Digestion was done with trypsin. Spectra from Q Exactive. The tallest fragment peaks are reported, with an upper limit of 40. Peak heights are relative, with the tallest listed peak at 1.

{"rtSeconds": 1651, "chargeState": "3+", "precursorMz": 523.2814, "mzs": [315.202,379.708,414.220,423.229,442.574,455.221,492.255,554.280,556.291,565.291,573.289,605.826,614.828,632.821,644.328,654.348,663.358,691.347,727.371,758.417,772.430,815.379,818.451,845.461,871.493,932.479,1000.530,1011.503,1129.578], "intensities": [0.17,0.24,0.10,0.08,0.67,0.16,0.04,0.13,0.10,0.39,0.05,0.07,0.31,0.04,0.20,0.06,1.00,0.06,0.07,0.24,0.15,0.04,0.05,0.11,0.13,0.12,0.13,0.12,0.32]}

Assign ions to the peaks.
315.20: y3 +PAK, 573.29: y5 +EE, 644.33: y6 +A, 772.43: y7 +K, 871.49: y8 +V, 1000.53: y9 +E, 1129.58: y10 +E, 565.29: y10²⁺, 614.83: y11²⁺ +V, 663.36: y12²⁺ +P, 442.57: y12³⁺, 492.26: y9-NH3²⁺, 556.29: y10-H2O²⁺, 605.83: y11-H2O²⁺, 654.35: y12-H2O²⁺, 554.28: b10-NH3²⁺

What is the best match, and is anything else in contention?
EIPVEEVKAEEPAK [0.99]